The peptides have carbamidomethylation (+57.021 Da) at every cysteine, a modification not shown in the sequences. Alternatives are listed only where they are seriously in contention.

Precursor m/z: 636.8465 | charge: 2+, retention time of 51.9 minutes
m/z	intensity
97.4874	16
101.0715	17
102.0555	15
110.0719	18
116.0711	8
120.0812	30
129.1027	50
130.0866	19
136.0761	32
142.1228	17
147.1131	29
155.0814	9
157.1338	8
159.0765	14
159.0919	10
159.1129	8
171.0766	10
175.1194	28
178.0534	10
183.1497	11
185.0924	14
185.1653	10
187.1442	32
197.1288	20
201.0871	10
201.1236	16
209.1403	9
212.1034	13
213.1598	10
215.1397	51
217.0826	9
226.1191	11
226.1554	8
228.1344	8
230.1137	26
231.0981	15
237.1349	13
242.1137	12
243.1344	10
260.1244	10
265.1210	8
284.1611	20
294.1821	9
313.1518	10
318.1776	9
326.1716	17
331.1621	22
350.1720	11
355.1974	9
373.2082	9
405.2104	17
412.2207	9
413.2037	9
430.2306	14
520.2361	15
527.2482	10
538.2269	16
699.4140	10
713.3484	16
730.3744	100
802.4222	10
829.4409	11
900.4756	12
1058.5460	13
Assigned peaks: 147.1131: y(1) +K, 318.1776: y(3) +NG, 405.2104: y(4) +S, 520.2361: y(5) +D, 730.3744: y(7) +PL, 829.4409: y(8) +V, 900.4756: y(9) +A, 1058.5460: y(11) +SA, 215.1397: b(2) +IT, 373.2082: b(4) +SA, 129.1027: y(1)-H2O, 130.0866: y(1)-NH3, 713.3484: y(7)-NH3, 197.1288: b(2)-H2O, 284.1611: b(3)-H2O, 355.1974: b(4)-H2O, 187.1442: a(2), 212.1034: int SAA-H2O, 230.1137: int SAA, 242.1137: int TSA-H2O, 260.1244: int TSA, 326.1716: int PLD, 331.1621: int TSAA, 413.2037: int PLDS, 527.2482: int PLDSN
Best candidate: ITSAAVPLDSNGK
Confidence: very high, 99%
Modifications: none; Chemical formula: C54H93N15O20; Bond coverage: 8 of 12; Observed mass: 1271.678 Da; Stretches of unproven order: I1-T2, S3-A4, P7-L8, N11-G12

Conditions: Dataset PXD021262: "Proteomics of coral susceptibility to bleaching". enzyme=trypsin. Fragment spectra were generated by HCD and measured on Q Exactive.